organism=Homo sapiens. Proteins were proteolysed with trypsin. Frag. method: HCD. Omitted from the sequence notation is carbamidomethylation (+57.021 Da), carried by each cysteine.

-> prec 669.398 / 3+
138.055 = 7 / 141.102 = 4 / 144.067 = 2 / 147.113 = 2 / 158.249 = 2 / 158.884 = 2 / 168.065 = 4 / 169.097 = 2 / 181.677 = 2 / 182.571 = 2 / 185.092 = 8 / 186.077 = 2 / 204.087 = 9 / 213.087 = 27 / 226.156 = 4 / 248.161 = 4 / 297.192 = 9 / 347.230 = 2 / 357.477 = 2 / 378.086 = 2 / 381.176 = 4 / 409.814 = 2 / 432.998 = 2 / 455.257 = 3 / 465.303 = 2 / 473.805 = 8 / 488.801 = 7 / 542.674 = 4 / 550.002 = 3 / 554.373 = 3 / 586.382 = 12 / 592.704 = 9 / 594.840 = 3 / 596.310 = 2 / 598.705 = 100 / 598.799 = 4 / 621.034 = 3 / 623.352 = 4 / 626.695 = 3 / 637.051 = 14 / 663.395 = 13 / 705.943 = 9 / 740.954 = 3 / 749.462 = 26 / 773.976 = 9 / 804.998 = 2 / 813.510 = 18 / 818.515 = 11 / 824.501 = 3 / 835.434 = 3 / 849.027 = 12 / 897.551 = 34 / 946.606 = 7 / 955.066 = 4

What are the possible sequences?
PDPAKSAPAPKKGSKKAVTK
Chance of being right: 0.99

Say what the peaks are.
141.102: int. PA-CO
147.113: y1
169.097: int. PA
185.092: a2
213.087: b2
226.156: int. PK
248.161: y2
297.192: int. PAK
347.230: y3
381.176: b4
473.805: y9++
586.382: y11++
594.840: b12++
596.310: b6
598.705: y18+++
623.352: b13++
637.051: y19+++
663.395: precursor-H2O+++
705.943: y14++
740.954: y15-NH3++
749.462: y15++
804.998: y16-NH3++
813.510: y16++
818.515: y8
835.434: b9
849.027: y17++
897.551: y18++
946.606: y9
955.066: y19++